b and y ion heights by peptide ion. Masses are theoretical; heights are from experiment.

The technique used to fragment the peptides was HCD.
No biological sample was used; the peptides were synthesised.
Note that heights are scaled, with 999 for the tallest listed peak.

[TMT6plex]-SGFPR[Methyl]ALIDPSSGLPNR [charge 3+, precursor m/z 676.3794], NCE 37
175.119; 80 [y1+] / 317.202; 10 [b1+] / 374.224; 20 [b2+] / 386.215; 50 [y3+] / 394.734; 30 [b5++] /
414.222; 30 [y8++] / 430.253; 10 [b6++] / 486.795; 20 [b7++] / 521.292; 90 [b3+] / 543.337; 20 [b8++] /
556.320; 20 [y5+] / 600.851; 999 [b9++] / 643.352; 30 [y6+] / 649.377; 10 [b10++] / 730.384; 20 [y7+] /
736.409; 20 [b12++] / 764.920; 100 [b13++] / 821.462; 40 [b14++] / 827.437; 579 [y8+] / 927.010; 20 [b16++] /
942.464; 40 [y9+] / 1055.548; 20 [y10+] / 1168.632; 10 [y11+] / 1200.694; 10 [b9+]

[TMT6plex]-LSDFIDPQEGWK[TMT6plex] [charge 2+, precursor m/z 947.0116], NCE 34
343.254; 230 [b1+] / 376.276; 280 [y1+] / 430.286; 80 [b2+] / 545.313; 599 [b3+] / 562.355; 90 [y2+] /
619.377; 250 [y3+] / 692.382; 210 [b4+] / 748.419; 100 [y4+] / 805.466; 150 [b5+] / 876.478; 30 [y5+] /
920.493; 999 [b6+] / 973.530; 999 [y6+] / 1088.557; 100 [y7+] / 1145.604; 30 [b8+] / 1201.641; 30 [y8+] /
1274.647; 40 [b9+] / 1331.668; 20 [b10+] / 1348.710; 60 [y9+] / 1550.769; 20 [y11+]

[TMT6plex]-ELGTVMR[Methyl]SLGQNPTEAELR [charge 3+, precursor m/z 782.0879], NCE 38
175.119; 579 [y1+] / 288.203; 999 [y2+] / 359.213; 340 [b1+] / 408.217; 40 [y7++] / 417.246; 40 [y3+] /
472.297; 110 [b2+] / 488.283; 260 [y4+] / 515.799; 70 [b7++] / 529.318; 60 [b3+] / 559.315; 50 [b8++] /
615.858; 50 [b9++] / 617.325; 50 [y5+] / 630.366; 200 [b4+] / 644.368; 50 [b10++] / 708.398; 150 [b11++] /
718.373; 60 [y6+] / 729.434; 250 [b5+] / 742.894; 30 [y13++] / 765.419; 450 [b12++] / 808.415; 20 [y14++] /
813.945; 30 [b13++] / 815.426; 360 [y7+] / 857.949; 20 [y15++] / 860.475; 130 [b6+] / 864.469; 90 [b14++] /
908.473; 10 [y16++] / 928.991; 210 [b15++] / 929.469; 300 [y8+] / 936.983; 80 [y17++] / 964.509; 110 [b16++] /
993.525; 140 [y18++] / 1029.030; 200 [b17++] / 1057.527; 40 [y9+] / 1085.572; 70 [b18++] / 1114.549; 140 [y10+] /
1227.633; 50 [y11+] / 1314.665; 90 [y12+] / 1529.831; 20 [b12+]

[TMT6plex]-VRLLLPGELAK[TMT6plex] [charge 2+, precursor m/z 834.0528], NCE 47
329.239; 999 [b1+] / 376.276; 901 [y1+] / 412.800; 24 [b5++] / 447.313; 536 [y2+] / 485.340; 853 [b2+] /
489.837; 49 [b7++] / 560.397; 244 [y3+] / 598.424; 195 [b3+] / 711.508; 268 [b4+] / 746.461; 73 [y5+] /
824.592; 146 [b5+] / 843.514; 414 [y6+] / 956.598; 49 [y7+] / 978.666; 49 [b7+] / 1107.709; 146 [b8+] /
1220.793; 24 [b9+] / 1291.830; 24 [b10+]

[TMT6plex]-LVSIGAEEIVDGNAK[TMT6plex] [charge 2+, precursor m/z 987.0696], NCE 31
343.254; 470 [b1+] / 376.276; 230 [y1+] / 442.323; 509 [b2+] / 447.313; 100 [y2+] / 529.355; 300 [b3+] /
618.377; 999 [y4+] / 642.439; 400 [b4+] / 733.404; 190 [y5+] / 770.497; 240 [b6+] / 832.473; 160 [y6+] /
899.540; 120 [b7+] / 945.557; 140 [y7+] / 1028.583; 320 [b8+] / 1074.599; 110 [y8+] / 1203.642; 120 [y9+] /
1240.735; 170 [b10+] / 1331.700; 519 [y11+] / 1355.762; 689 [b11+] / 1444.785; 110 [y12+] / 1531.817; 380 [y13+] /
1630.885; 290 [y14+]

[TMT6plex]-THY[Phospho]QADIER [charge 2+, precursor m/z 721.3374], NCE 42
175.119; 999 [y1+] / 304.162; 200 [y2+] / 331.218; 280 [b1+] / 417.246; 939 [y3+] / 420.186; 270 [b4++] /
455.705; 70 [b5++] / 468.277; 300 [b2+] / 513.218; 370 [b6++] / 532.273; 110 [y4+] / 556.232; 50 [y8++] /
603.310; 110 [y5+] / 711.306; 100 [b3+] / 731.368; 150 [y6+] / 839.365; 50 [b4+] / 910.402; 50 [b5+] /
974.398; 120 [y7+] / 1025.429; 250 [b6+] / 1111.457; 80 [y8+] / 1267.556; 70 [b8+]

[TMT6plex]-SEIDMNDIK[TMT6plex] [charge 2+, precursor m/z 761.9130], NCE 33
317.202; 160 [b1+] / 376.276; 460 [y1+] / 446.245; 350 [b2+] / 489.360; 999 [y2+] / 559.329; 160 [b3+] /
604.387; 100 [y3+] / 674.356; 759 [b4+] / 718.430; 140 [y4+] / 805.396; 110 [b5+] / 849.470; 480 [y5+] /
919.439; 110 [b6+] / 964.497; 230 [y6+] / 1034.466; 969 [b7+] / 1077.581; 160 [y7+] / 1147.550; 210 [b8+] /
1206.624; 110 [y8+]